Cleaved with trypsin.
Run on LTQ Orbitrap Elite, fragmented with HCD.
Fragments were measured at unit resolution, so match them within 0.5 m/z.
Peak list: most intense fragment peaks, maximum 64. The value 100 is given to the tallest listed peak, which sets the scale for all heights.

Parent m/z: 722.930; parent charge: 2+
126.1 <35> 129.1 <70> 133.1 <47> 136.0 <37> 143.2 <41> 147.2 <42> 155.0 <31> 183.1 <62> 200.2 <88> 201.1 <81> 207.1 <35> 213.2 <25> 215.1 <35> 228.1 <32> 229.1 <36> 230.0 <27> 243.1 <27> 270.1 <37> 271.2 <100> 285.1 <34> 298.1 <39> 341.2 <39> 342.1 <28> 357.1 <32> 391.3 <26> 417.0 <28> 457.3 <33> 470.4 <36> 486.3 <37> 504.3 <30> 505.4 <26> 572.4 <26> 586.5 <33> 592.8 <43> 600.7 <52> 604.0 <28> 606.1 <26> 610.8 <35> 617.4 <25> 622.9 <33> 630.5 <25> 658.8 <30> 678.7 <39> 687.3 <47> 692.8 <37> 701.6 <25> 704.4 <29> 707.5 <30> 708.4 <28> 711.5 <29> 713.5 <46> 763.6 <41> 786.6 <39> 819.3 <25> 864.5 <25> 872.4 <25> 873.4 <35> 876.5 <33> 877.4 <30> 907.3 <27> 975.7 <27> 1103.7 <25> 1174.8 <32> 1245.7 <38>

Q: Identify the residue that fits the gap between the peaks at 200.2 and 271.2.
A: Observed difference: 71.0. Matching residue: alanine (A). Residue mass: 71.0.

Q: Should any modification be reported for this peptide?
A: No modification to report.

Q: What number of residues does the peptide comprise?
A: It has 13 residues.

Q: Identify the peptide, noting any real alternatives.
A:
* AQAAQVLYNLLLK	secure

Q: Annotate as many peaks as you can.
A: 129.1 [y1-H2O]; 136.0 [imm(Y)]; 147.2 [y1]; 183.1 [b2-NH3]; 200.2 [b2]; 243.1 [a3 or y2-NH3]; 271.2 [b3]; 470.4 [b5]; 486.3 [y4]; 763.6 [y6]; 876.5 [y7]; 975.7 [y8]; 1103.7 [y9]; 1174.8 [y10]; 1245.7 [y11]

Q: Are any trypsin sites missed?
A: Missed sites: 0.